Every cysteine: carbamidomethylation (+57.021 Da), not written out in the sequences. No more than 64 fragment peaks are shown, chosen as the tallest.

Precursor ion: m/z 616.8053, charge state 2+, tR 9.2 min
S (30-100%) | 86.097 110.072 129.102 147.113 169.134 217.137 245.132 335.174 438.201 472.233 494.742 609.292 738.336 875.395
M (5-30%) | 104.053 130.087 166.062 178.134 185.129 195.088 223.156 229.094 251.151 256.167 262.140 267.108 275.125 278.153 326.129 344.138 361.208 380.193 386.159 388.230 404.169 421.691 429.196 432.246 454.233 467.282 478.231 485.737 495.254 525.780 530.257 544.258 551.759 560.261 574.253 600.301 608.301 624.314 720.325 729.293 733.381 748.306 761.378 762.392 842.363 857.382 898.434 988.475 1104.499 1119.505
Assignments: 147.113: y1, 278.153: y2, 335.174: y3, 472.233: y4, 609.292: y5, 738.336: y6, 875.395: y7, 438.201: y7++, 988.475: y8, 494.742: y8++, 1119.505: y9, 560.261: y9++, 245.132: b2, 624.314: b5, 761.378: b6, 898.434: b7, 478.231: b8++, 129.102: y1-H2O, 130.087: y1-NH3, 720.325: y6-H2O, 857.382: y7-H2O, 429.196: y7-H2O++, 485.737: y8-H2O++, 217.137: a2, 733.381: a6, 195.088: internal-HG, 223.156: internal-LH-CO, 251.151: internal-LH, 267.108: internal-HE, 275.125: internal-HH, 326.129: internal-HGM, 380.193: internal-LHE, 386.159: internal-HEH-H2O, 404.169: internal-HEH, 86.097: Imm-L/I, 104.053: Imm-M, 110.072: Imm-H
Top candidate: LMLHEHHGMK
Conf.: 99%
Formula: C53H85N17O13S2; Calculated mass: 1231.5954 Da; Precursor mass error: +0.5 ppm; Share of listed intensity explained: 76%; Backbone bonds with an ion: 9 of 9; Precursor neutral mass: 1231.596 Da

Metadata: Proteolysis was carried out with trypsin. Fragmentation: HCD.